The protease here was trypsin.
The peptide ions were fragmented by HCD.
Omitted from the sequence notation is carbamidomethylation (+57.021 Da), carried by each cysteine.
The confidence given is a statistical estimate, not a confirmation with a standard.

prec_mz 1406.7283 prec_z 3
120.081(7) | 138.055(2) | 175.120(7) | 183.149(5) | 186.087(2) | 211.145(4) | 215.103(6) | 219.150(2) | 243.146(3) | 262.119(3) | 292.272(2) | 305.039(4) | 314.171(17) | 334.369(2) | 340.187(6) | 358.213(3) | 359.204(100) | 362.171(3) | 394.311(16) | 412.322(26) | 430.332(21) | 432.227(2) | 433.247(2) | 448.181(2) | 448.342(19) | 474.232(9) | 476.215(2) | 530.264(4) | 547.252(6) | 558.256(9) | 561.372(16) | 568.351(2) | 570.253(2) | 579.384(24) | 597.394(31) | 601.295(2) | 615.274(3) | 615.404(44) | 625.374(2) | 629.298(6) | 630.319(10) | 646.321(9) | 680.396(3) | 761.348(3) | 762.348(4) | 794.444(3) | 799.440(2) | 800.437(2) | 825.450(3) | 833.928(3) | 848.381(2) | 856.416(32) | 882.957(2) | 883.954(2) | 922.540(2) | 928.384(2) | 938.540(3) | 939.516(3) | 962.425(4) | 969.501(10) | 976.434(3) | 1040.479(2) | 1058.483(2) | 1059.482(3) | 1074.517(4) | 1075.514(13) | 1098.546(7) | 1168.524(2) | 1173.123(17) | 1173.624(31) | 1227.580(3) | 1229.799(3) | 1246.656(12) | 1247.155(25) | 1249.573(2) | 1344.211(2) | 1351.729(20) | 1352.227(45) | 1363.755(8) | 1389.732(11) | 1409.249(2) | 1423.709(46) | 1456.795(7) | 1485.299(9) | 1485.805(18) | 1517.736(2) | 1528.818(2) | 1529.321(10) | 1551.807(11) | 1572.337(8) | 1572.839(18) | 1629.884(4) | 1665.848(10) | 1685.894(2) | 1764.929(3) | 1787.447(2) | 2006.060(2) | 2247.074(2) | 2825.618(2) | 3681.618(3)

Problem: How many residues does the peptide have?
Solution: It contains 39 residues.

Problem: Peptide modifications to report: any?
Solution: Yes, record deamidation on N7.

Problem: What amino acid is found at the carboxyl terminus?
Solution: Residue: arginine (R).

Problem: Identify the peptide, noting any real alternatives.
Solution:
1. VDVFNAN(+0.98)SNLSSGPLPIFPLEQLVNKPVEELPEGVDPSR (95%)

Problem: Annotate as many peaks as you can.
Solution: 120.08 -> imm F | 175.12 -> y1 | 183.15 -> int. PL-CO | 186.09 -> int. NA | 211.15 -> int. PL | 215.10 -> b2 | 243.15 -> int. NK | 262.12 -> int. FN | 314.17 -> b3 | 340.19 -> int. PLE | 358.21 -> int. PIF | 359.20 -> y3 | 362.17 -> int. DVF | 432.23 -> int. VFNA | 448.18 -> int. FNAN(+0.98) | 474.23 -> y4 | 476.22 -> int. DVFN | 558.26 -> b5-NH3 | 568.35 -> int. PLPIF | 629.30 -> b6-NH3 | 630.32 -> y6 | 646.32 -> b6 | 680.40 -> int. PLEQLV | 761.35 -> b7 | 848.38 -> b8 | 856.42 -> y8 | 882.96 -> y16++ | 962.43 -> b9 | 969.50 -> y9 | 1058.48 -> b10-NH3 | 1059.48 -> b10-NH3 isotope | 1075.51 -> b10 | 1098.55 -> y10 | 1173.12 -> y21++ | 1173.62 -> y21++ isotope | 1227.58 -> y11 | 1246.66 -> y22++ | 1247.16 -> y22++ isotope | 1249.57 -> b12 | 1351.73 -> y24++ | 1352.23 -> y24++ isotope | 1389.73 -> b26-NH3++ | 1423.71 -> y13 | 1456.80 -> y26++ | 1485.30 -> y27++ | 1485.81 -> y27++ isotope | 1528.82 -> y28++ | 1551.81 -> y14 | 1572.34 -> y29++ | 1572.84 -> y29++ isotope | 1665.85 -> y15 | 1685.89 -> y31++ | 1764.93 -> y16 | 2006.06 -> y18

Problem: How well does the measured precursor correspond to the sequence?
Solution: Since the calculated m/z is 1406.7250, the error works out to +2.3 ppm.

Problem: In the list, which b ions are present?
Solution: b2, b3, b6, b7, b8, b9, b10 and b12.

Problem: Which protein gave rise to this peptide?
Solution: Villin-1 (VIL1, P09327), residues 750 to 788.

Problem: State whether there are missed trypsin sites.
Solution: No missed sites.